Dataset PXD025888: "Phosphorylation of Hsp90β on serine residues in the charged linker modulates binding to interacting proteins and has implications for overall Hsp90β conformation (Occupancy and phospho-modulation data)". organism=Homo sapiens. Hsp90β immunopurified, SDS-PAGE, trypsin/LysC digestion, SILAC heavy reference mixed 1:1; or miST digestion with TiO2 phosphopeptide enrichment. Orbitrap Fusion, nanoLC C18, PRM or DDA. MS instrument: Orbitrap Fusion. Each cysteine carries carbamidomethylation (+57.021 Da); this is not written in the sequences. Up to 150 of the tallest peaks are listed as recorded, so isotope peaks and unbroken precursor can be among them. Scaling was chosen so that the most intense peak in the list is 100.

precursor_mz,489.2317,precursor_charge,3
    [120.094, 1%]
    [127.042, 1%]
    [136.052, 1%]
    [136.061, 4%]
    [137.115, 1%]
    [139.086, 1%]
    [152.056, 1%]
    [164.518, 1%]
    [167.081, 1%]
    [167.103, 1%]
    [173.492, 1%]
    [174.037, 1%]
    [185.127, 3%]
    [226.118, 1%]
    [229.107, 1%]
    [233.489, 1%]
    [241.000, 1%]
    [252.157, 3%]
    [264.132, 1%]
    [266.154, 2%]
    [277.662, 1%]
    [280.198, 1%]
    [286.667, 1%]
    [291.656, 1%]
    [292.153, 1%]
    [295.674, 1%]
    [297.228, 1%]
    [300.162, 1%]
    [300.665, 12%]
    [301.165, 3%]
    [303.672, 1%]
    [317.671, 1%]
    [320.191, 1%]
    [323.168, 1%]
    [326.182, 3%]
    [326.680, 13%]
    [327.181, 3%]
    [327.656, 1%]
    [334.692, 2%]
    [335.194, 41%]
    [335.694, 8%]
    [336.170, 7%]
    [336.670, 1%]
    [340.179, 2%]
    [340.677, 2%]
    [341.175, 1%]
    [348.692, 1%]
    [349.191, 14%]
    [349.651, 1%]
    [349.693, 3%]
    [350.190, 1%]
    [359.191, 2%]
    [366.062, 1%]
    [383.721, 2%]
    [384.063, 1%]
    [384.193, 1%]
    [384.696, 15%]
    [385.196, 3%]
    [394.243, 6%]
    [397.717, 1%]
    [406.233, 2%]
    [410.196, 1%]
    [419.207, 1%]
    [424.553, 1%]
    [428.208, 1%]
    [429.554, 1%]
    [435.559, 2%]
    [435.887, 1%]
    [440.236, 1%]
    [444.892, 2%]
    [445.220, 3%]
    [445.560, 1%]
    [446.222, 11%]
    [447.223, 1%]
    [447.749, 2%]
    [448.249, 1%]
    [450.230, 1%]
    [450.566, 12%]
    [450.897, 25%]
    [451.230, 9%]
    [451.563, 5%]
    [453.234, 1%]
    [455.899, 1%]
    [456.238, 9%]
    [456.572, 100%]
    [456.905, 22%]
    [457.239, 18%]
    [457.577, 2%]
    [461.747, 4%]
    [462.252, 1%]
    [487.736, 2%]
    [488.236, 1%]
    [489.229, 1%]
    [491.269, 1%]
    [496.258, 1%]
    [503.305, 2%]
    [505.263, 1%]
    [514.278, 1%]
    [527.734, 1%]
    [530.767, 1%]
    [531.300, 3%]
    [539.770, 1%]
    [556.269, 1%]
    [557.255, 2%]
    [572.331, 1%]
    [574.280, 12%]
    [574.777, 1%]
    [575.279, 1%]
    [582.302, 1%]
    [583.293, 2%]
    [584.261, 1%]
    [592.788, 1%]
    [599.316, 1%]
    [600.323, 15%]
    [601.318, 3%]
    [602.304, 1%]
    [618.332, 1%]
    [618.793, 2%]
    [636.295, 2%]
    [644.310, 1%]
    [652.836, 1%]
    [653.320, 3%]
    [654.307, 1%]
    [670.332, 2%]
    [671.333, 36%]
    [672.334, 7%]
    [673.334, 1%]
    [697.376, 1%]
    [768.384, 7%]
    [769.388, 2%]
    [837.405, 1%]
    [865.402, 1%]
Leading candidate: R(+10.01)LNHS(+79.97)PPQSSSR(+10.01)
Assignment confidence: 99%
Mods: a heavy SILAC label on R1, phosphorylation on S5 and a heavy SILAC label on R12
Theoretical neutral mass: 1464.6738 Da
Precursor error: -0.3 ppm
Share of listed intensity explained: 62%
Bond coverage: 9 of 11
Protein: RNA-binding protein 26 (RBM26, Q5T8P6)
Position in protein: 123-134
Taxon: Homo sapiens
Marked peaks: 185.127 [y1], 226.118 [internal-PQ], 266.154 [b4^2+], 280.198 [b2], 300.665 [b5-98^2+], 301.165 [b5-98^2+ iso1], 323.168 [internal-PPQ], 327.656 [y6-17^2+], 336.170 [y6^2+], 336.670 [y6^2+ iso1], 341.175 [y3-18], 349.191 [b6-98^2+], 349.651 [b5^2+], 349.693 [b6-98^2+ iso1], 350.190 [b6-98^2+ iso2], 359.191 [y3], 384.696 [y7^2+], 385.196 [y7^2+ iso1], 394.243 [b3], 397.717 [b7-98^2+], 410.196 [internal-PPQS], 419.207 [y8-98^2+], 428.208 [y4-18], 446.222 [y4], 447.223 [y4 iso1], 456.572 [precursor-98^3+], 456.905 [precursor-98^3+ iso1], 457.239 [precursor-98^3+ iso2], 457.577 [precursor-98^3+ iso3], 461.747 [b8-98^2+], 462.252 [b8-98^2+ iso1], 489.229 [precursor^3+], 503.305 [a4], 505.263 [b9-98^2+], 514.278 [b4-17], 531.300 [b4], 556.269 [y5-18], 557.255 [y5-17], 574.280 [y5], 575.279 [y5 iso1], 584.261 [internal-PPQSSS], 600.323 [b5-98], 601.318 [b5-98 iso1], 653.320 [y6-18], 654.307 [y6-17], 671.333 [y6], 672.334 [y6 iso1], 673.334 [y6 iso2], 697.376 [b6-98], 768.384 [y7], 769.388 [y7 iso1], 837.405 [y8-98]